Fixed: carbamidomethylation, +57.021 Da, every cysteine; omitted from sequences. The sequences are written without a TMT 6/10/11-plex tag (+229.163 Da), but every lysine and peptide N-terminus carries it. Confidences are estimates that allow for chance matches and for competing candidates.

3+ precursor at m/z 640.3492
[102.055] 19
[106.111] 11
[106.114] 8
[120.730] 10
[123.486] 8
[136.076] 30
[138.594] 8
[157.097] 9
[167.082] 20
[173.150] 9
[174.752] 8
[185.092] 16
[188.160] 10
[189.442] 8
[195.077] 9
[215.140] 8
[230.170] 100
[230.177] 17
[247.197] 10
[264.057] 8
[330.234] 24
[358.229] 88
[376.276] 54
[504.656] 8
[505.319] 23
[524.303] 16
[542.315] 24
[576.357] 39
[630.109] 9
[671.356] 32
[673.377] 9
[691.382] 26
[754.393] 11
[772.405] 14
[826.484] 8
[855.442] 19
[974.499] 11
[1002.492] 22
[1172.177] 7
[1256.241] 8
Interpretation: QPSETTEILDAEK (confidence 99%)
Calculated mass: 1918.0301 Da
Error: -2.2 ppm
Protein: tRNA-dihydrouridine(47) synthase [NAD(P)(+)] (Dus3, Q8MRT5)
Residues: 211-223
Peak assignments: 230.170 = whole tag, 358.229 = b1+, 376.276 = y1+, 576.357 = y3+, 671.356 = b4+, 691.382 = y4+, 542.315 = b3+, 330.234 = a1+, 505.319 = y2+, 1002.492 = b7+, 167.082 = internal PS-H2O, 855.442 = b6-H2O+, 102.055 = E immonium, 185.092 = internal PS, 524.303 = b3-H2O+, 772.405 = b5+, 974.499 = a7+, 754.393 = b5-H2O+, 157.097 = internal PS-CO, 673.377 = y4-H2O+

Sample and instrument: Organism(s): Drosophila melanogaster. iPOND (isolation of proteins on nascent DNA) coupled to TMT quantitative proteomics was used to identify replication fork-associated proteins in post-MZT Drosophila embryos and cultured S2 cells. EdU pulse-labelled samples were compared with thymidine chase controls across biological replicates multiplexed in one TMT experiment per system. EdU pulse (about 10 min) or thymidine chase (30 min), formaldehyde fixation, click biotinylation, streptavidin capture; trypsin digestion, TMT10plex labelling, MudPIT LC-MS/MS on Exploris 480 (embryos) or Q Exactive HF (S2 cells), Proteome Discoverer search results. The sample: material: whole embryos; time: 3-5 h after egg laying (post-MZT); extract: iPOND streptavidin pull-down of EdU-labelled nascent chromatin; multiplexed conditions: EdU pulse and thymidine chase replicates. Protein cleavage by trypsin. Fragmentation: HCD.